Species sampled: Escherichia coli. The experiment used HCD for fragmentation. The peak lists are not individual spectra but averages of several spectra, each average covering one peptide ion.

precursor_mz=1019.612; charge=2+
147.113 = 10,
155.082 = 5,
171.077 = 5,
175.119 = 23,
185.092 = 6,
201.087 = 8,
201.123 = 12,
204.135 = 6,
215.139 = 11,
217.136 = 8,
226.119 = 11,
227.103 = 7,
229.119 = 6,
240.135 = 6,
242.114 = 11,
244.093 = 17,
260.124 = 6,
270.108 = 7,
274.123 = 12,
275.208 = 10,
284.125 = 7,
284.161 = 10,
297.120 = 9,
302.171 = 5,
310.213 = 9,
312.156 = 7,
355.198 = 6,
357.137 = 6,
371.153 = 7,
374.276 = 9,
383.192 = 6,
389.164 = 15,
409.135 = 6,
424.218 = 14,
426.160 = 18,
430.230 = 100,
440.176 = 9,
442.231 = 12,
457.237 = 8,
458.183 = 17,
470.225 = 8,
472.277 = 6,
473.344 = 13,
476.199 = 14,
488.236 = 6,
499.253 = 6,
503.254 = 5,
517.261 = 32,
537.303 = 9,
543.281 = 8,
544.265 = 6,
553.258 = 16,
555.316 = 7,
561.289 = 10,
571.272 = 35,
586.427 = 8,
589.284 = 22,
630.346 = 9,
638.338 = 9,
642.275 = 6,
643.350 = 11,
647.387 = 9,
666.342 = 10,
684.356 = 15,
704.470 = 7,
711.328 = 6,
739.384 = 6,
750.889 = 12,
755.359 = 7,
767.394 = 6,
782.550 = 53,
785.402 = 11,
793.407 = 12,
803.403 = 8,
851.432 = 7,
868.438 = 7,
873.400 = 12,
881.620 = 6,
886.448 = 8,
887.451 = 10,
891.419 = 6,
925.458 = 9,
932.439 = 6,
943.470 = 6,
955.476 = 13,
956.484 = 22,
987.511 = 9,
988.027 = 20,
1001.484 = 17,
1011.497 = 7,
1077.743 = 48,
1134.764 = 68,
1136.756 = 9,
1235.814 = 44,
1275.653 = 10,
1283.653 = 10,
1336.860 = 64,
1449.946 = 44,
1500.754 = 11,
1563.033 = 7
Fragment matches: y1 +K at 147.11, y2 +K at 275.21, y3 +V at 374.28, y4 +V at 473.34, y5 +I at 586.43, y7 +PV at 782.55, y8 +V at 881.62, y10 +PV at 1077.74, y11 +G at 1134.76, y12 +T at 1235.81, y13 +T at 1336.86, y14 +L at 1449.95, y15 +I at 1563.03, b3 +TSA at 260.12, b4 +E at 389.16, b5 +S at 476.20, b6 +I at 589.28, b2-H2O at 171.08, b3-H2O at 242.11, b4-H2O at 371.15, b5-H2O at 458.18, b6-H2O at 571.27, b7-H2O at 684.36, b8-H2O at 785.40, b9-H2O at 886.45, b10-H2O at 943.47, a6 at 561.29, internal GP at 155.08, internal AE at 201.09, internal SI at 201.12, internal LT at 215.14, internal PVI at 310.21, internal TGPV at 355.20
Sequences that fit:
- TSAESILTTGPVVPVIVVKK	99%
Modifications: none
Elemental formula: C93H164N22O28
Intensity explained: 46%
Source protein: KHG/KDPG aldolase (eda, P0A955)
Stretches of unproven order: T1-A3, P11-V12, P14-V15